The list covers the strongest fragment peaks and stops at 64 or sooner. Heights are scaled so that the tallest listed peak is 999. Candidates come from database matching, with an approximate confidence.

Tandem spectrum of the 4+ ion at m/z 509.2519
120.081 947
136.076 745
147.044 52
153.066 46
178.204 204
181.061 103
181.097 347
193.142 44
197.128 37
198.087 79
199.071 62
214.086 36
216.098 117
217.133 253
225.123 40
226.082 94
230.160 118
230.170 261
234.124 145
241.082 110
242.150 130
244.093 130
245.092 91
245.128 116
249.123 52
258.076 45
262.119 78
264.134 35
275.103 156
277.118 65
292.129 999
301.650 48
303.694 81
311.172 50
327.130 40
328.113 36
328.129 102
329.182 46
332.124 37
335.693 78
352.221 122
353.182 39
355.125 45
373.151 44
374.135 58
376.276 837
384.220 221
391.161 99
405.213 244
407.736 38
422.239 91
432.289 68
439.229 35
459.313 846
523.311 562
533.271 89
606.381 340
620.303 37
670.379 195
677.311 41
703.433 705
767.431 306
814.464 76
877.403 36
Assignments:
| m/z | ion |
|---|---|
| 120.081 | immonium F |
| 136.076 | immonium Y |
| 198.087 | internal QS-H2O |
| 216.098 | internal QS |
| 217.133 | internal PF-CO |
| 226.082 | internal EN-H2O |
| 230.170 | cleaved tag |
| 234.124 | internal NF-CO |
| 242.150 | internal QL |
| 244.093 | internal EN |
| 245.128 | internal PF |
| 249.123 | internal FE-CO |
| 262.119 | internal NF |
| 264.134 | a2 |
| 275.103 | b2-NH3 |
| 277.118 | internal FE |
| 292.129 | b2 |
| 303.694 | y3-CH4SO(2+) |
| 311.172 | internal LQS-H2O |
| 329.182 | internal LQS |
| 335.693 | y3(2+) |
| 352.221 | y4-CH4SO(2+) |
| 373.151 | internal ENF-H2O |
| 376.276 | y1 |
| 384.220 | y4(2+) |
| 391.161 | internal ENF |
| 405.213 | b3 |
| 459.313 | y2-CH4SO |
| 523.311 | y2 |
| 533.271 | b4 |
| 606.381 | y3-CH4SO |
| 620.303 | b5 |
| 670.379 | y3 |
| 703.433 | y4-CH4SO |
| 767.431 | y4 |
| 877.403 | b7 |
Candidate: YQLQSQENFEPFM[+15.9949]K[+229.1629]
Estimated confidence: 99%
Mods: oxidation on M13 and a TMT 6/10/11-plex tag on K14 | Chemical formula: C89[13C]4H137N20[15N]O28S | Theoretical neutral mass: 2032.9767 Da | Share of listed intensity explained: 82% | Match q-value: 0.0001 | Stretches of unproven order: Y1-Q2, Q6-E7, N8-E10

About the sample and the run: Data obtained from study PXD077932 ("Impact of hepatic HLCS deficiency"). Species sampled: Mus musculus. Study of how liver-specific loss of the biotin ligase Hlcs, which removes all biotin-dependent carboxylation, changes the liver proteome. Livers of 24 h fasted Hlcs floxed mice injected with eGFP (control) or iCre virus were pooled in one TMT 10-plex set and fractionated into 24 fractions. Sample conditions: run type: fraction series; material: liver; genotype: Hlcs floxed; time: 24 h fasted; tmt mix: eGFP-injected control and iCre-injected Hlcs liver knockout; fraction: 17. Proteins were proteolysed with trypsin. Run on Orbitrap Fusion Lumos, fragmented with HCD.